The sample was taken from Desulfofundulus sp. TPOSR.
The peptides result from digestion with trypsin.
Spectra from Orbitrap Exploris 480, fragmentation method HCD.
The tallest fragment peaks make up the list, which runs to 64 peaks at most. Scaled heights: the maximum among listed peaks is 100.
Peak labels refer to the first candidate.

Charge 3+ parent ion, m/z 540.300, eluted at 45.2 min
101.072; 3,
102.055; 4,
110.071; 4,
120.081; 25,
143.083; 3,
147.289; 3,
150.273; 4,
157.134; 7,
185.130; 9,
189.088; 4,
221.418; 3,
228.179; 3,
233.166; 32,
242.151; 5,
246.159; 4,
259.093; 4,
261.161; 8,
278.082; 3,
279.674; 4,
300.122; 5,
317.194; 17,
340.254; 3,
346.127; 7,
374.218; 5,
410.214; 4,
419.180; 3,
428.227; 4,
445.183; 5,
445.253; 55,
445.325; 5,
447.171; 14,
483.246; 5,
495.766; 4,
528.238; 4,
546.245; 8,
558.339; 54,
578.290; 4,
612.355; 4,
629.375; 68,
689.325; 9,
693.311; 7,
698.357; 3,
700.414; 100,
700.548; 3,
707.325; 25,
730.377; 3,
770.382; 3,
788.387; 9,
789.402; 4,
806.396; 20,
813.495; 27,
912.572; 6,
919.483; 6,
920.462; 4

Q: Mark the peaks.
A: 101.07 immonium Q, 102.06 immonium E, 120.08 immonium F, 143.08 int(AA), 157.13 int(IA-CO), 185.13 int(IA), 189.09 int(TS), 233.17 a2, 242.15 int(LQ), 246.16 y2, 259.09 int(EE), 261.16 b2, 279.67 y5^2, 317.19 y3, 346.13 int(SEE), 428.23 y4-NH3, 445.25 y4, 447.17 int(TSEE), 558.34 y5, 578.29 b5, 612.36 y6-NH3, 629.38 y6, 689.33 b6-H2O, 700.41 y7, 707.33 b6, 788.39 b7-H2O, 806.40 b7, 813.50 y8, 912.57 y9, 919.48 b8

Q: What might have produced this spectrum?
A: FITSEEVIAALQARA (firm, 99%)

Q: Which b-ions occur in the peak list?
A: b2, b5, b6, b7 and b8.

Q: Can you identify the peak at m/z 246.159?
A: m/z 246.159 represents y2, namely the last 2 residues (RA), charge 1+.

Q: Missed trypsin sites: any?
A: Count: 1. Location: after R14.